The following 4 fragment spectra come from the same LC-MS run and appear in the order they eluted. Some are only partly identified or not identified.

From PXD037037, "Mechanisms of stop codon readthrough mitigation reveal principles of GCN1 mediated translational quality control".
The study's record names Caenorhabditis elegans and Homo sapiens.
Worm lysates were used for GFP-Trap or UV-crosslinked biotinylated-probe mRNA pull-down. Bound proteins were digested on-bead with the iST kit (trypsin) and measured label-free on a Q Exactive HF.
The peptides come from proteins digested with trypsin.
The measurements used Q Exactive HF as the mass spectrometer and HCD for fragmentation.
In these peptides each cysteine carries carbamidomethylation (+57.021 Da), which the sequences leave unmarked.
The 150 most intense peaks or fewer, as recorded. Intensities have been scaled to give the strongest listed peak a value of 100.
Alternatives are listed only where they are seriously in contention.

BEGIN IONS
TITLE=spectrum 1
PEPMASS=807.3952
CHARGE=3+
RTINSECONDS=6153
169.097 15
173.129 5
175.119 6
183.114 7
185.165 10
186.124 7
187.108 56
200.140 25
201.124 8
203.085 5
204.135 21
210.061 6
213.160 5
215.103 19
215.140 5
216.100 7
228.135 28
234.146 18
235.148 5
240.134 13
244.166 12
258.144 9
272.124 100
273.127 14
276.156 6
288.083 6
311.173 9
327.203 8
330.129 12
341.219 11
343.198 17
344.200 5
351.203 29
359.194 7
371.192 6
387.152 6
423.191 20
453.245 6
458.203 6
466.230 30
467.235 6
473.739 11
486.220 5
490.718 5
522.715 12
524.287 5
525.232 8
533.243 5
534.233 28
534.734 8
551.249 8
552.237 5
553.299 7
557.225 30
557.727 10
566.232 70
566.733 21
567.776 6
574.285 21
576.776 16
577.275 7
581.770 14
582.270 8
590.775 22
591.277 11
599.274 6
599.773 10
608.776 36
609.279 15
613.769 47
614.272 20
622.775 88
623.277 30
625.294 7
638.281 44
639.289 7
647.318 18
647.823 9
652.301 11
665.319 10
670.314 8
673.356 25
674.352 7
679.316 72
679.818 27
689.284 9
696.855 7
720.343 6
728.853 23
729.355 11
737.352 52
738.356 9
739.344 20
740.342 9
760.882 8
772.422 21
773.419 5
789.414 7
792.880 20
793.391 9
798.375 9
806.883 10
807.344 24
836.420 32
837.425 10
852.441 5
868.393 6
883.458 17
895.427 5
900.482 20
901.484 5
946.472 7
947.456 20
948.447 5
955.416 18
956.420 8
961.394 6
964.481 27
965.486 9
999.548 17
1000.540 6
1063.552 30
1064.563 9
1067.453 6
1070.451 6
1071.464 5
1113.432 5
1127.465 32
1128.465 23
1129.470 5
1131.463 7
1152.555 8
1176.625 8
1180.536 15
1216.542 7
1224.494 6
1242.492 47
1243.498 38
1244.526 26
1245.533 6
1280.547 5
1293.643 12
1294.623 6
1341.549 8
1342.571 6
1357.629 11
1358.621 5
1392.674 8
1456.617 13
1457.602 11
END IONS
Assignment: MM(+31.99)HTRPEESLLVQVVSQM(+15.99)EK
How sure: 45%
Competing matches: M(+31.99)MHTRPEESLLVQVVSQM(+15.99)EK (prob. 40%)
The site of the modification is ambiguous.
Identified fragments (top candidate): b(10)^2+ (622.775); b(11)^2+ (679.316); b(9)^2+ (566.232); int. VS (187.108); y(6) (737.352); b(10)-H2O^2+ (613.769); y(5) (638.281); y(7) (836.420); y(9) (1063.552); b(9)-H2O^2+ (557.225); b(10)^2+ iso1 (623.277); int. VQ (228.135); y(8) (964.481); b(11)^2+ iso1 (679.818); b(10) (1244.526); y(6)-CH4SO (673.356); int. VQ-CO (200.140); b(12)^2+ (728.853); y(5)-CH4SO (574.285); b(9)^2+ iso1 (566.733); y(7)-CH4SO (772.422); y(8)-CH4SO (900.482); b(10)-H2O^2+ iso1 (614.272); b(13)^2+ (792.880); y(8)-NH3 (947.456); y(3) (423.191); y(9)-CH4SO (999.548); int. VS-H2O (169.097); b(8)^2+ (522.715); b(12)^2+ iso1 (729.355); int. LVQ (341.219); b(11) (1357.629); y(8)-H2O^2+ (473.739); int. LV-CO (185.165); b(9)-H2O^2+ iso1 (557.727); y(7) iso1 (837.425); y(9) iso1 (1064.563); y(2)-H2O (258.144); b(5) (689.284); y(6) iso1 (738.356); y(8) iso1 (965.486); int. SL (201.124); b(11)-H2O^2+ (670.314); y(4) (551.249); int. VQV (327.203); y(10) (1176.625); b(9) (1131.463); a(10) (1216.542); int. SQ (216.100); y(5) iso1 (639.289); y(3)-CH4SO (359.194); y(8)-H2O (946.472); int. SL-H2O (183.114); b(10) iso1 (1245.533); b(12)-NH3^2+ (720.343); y(2) (276.156); b(11) iso1 (1358.621); int. SL-CO (173.129); y(7)-CH4SO iso1 (773.419); y(4)-H2O (533.243); y(8)-CH4SO iso1 (901.484); b(9)-H2O (1113.432); int. LV (213.160)

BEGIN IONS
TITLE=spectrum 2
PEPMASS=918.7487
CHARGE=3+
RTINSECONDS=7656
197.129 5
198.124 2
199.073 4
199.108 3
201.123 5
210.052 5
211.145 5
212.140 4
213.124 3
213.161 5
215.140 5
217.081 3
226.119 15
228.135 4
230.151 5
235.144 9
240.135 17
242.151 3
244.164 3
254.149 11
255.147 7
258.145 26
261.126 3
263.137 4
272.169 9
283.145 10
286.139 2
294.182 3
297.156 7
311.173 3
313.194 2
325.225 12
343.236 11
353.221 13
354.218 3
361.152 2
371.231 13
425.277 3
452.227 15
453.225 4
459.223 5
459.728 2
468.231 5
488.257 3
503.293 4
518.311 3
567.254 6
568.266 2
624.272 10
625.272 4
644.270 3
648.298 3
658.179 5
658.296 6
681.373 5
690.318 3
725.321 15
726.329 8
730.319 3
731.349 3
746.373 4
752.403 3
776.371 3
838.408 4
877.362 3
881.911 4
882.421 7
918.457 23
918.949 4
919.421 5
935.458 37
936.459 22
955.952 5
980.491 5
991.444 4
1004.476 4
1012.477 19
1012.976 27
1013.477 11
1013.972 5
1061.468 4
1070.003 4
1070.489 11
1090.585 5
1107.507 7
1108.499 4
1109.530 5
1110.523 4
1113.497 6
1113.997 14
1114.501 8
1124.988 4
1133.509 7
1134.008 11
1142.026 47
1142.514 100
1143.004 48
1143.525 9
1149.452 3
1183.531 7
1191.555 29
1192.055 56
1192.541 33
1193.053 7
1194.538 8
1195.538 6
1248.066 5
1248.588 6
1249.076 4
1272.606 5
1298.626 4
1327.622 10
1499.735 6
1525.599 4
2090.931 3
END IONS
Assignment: YVPQASNSSGFDTGFSGDPLTGDGGYR as its M+2 isotope
How sure: 90%
Bond coverage: 11 of 26; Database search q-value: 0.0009; Species: Caenorhabditis elegans; Order not fixed by the main ion series: Y1-V2, P3-Q4, A5-G10, F11-F15, G17-D18, G24-R27
Identified fragments: y(9) (935.458); y(9) iso1 (936.459); y(7) (725.321); y(4) (452.227); y(6) (624.272); a(2) (235.144); y(12) (1194.538); y(7) iso1 (726.329); y(11) (1107.507); y(12) iso1 (1195.538); y(5) (567.254); y(9)^2+ (468.231); y(9)-H2O^2+ (459.223); y(8) (838.408); b(2) (263.137); y(6) iso1 (625.272); b(10) (991.444); b(4) (488.257); y(9)-H2O^2+ iso1 (459.728)

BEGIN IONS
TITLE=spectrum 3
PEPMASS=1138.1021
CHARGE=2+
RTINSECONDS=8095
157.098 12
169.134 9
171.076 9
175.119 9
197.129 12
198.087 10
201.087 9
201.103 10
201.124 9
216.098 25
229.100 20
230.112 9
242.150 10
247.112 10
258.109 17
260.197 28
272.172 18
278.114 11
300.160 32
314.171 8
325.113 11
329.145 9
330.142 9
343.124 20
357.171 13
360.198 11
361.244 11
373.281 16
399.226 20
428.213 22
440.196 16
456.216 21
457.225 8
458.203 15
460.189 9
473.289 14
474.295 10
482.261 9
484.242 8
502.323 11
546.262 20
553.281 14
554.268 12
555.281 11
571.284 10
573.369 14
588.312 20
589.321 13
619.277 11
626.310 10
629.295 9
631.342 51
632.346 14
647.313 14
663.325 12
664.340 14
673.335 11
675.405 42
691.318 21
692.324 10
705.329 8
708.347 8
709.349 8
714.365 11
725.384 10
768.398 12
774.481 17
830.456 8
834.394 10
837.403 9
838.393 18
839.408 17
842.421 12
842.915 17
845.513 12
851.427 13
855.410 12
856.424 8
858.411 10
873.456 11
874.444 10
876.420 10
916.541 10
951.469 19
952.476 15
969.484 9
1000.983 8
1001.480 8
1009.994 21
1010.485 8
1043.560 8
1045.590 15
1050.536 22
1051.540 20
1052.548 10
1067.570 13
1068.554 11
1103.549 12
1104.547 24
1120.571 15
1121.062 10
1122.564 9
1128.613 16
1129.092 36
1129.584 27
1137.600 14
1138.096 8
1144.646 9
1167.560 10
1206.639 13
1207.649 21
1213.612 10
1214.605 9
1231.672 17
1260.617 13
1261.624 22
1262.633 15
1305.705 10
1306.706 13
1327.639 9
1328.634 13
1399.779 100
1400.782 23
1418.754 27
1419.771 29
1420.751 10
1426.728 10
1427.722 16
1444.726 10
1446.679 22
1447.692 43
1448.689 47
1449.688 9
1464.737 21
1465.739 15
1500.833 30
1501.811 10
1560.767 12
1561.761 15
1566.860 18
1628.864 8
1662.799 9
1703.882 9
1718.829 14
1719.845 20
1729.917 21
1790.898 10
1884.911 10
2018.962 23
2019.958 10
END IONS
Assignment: QLTNNHFLVYN(+0.98)VQEAELIK as its M+1 isotope
How sure: 85%
Bond coverage: 12 of 18; Species: Caenorhabditis elegans; Order not fixed by the main ion series: Q1-L2, T3-N5, Y10-N11, Q13-E14, I18-K19
Identified fragments: prec-NH3^2+ (1129.092); y(12) (1419.771); y(2) (260.197); prec-NH3^2+ iso1 (1129.584); b(9)-NH3 (1050.536); int. VQEA (428.213); b(6)-NH3 (691.318); b(9)-NH3 iso1 (1051.540); b(16)^2+ (951.469); b(7)-NH3 (838.393); y(13) (1566.860); b(14)-NH3^2+ (842.915); y(3) (373.281); b(12)-NH3 (1427.722); prec^2+ (1137.600); y(5) (573.369); b(5)-H2O (553.281); b(11)-H2O^2+ (664.340); b(9) (1067.570); b(14)^2+ (851.427); b(11)-NH3 (1328.634); y(11) (1306.706); b(5)-NH3 (554.268); b(7) (855.410); b(14)-H2O^2+ (842.421); y(4) (502.323); b(11)^2+ (673.335); b(12)-NH3^2+ (714.365); b(5) (571.284); b(10)-NH3 (1213.612); b(6)-NH3 iso1 (692.324); b(12)-H2O (1426.728); b(16)-NH3 (1884.911); b(2) (242.150); b(9)-NH3 iso2 (1052.548); b(12) (1444.726); y(14) (1703.882); b(11)-H2O (1327.639); b(10)-NH3 iso1 (1214.605); int. QEA (329.145); b(7)-H2O (837.403); int. TNN (330.142); y(7) (830.456); prec^2+ iso1 (1138.096); b(6) (708.347); int. AEL (314.171); b(6) iso1 (709.349)

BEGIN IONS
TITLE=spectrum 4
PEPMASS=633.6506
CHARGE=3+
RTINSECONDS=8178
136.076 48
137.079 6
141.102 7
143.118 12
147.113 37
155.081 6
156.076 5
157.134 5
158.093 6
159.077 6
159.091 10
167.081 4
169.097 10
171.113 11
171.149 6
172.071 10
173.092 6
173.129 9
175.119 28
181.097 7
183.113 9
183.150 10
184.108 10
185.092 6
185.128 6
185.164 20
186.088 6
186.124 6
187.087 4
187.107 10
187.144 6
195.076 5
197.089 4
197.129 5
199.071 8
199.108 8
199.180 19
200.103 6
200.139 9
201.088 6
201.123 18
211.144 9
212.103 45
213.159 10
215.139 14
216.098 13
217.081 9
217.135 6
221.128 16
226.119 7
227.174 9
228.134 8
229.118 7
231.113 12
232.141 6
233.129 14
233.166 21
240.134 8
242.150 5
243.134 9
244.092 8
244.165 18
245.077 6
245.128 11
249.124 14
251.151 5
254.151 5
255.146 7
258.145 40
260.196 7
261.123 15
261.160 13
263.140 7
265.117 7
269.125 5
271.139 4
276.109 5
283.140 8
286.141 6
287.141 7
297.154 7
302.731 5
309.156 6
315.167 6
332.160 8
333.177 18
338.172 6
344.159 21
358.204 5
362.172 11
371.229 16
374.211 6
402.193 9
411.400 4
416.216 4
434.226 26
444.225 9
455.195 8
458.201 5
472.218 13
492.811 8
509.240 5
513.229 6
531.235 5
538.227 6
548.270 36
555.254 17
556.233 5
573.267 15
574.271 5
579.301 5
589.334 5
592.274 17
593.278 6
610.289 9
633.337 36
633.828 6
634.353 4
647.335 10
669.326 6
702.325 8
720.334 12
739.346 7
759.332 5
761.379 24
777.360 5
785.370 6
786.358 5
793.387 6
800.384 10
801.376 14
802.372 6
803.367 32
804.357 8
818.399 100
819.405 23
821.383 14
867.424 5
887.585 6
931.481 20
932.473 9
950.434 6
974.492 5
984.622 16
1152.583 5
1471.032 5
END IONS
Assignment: PNPYTFTFIGNVNTGEK
How sure: 99%
Bond coverage: 14 of 16; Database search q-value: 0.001; Species: Caenorhabditis elegans; Order not fixed by the main ion series: P1-N2, G15-E16
Identified fragments: y(8) (818.399); Y immonium (136.076); b(2) (212.103); y(2)-H2O (258.145); y(1) (147.113); y(5) (548.270); b(7)-H2O (803.367); y(4) (434.226); y(7) (761.379); y(8) iso1 (819.405); int. FI-CO (233.166); int. PYT-H2O (344.159); y(9) (931.481); y(3) (333.177); b(5)-H2O (555.254); int. TF-CO (221.128); int. PY (261.123); b(5) (573.267); int. TF (249.124); int. PY-CO (233.129); y(8)-NH3 (801.376); b(7) (821.383); int. FI (261.160); int. NT (216.098); b(4) (472.218); b(6) (720.334); int. IG-CO (143.118); int. TF-H2O (231.113); int. IG (171.113); int. PYT (362.172); y(6) (647.335); a(2) (184.108); int. GN (172.071); y(8)-H2O (800.384); a(4) (444.225); int. PYTFT (610.289); b(7)-NH3 (804.357); b(4)-NH3 (455.195); b(6)-H2O (702.325); int. YT (265.117); b(3) (309.156); y(3)-H2O (315.167); b(8)-H2O (950.434); a(7) (793.387); Y immonium iso1 (137.079); int. TG (159.077); y(8)-NH3 iso1 (802.372); b(5) iso1 (574.271); b(2)-NH3 (195.076); y(5)-NH3 (531.235); int. PYTF (509.240); y(4)-H2O (416.216); int. GNV (271.139)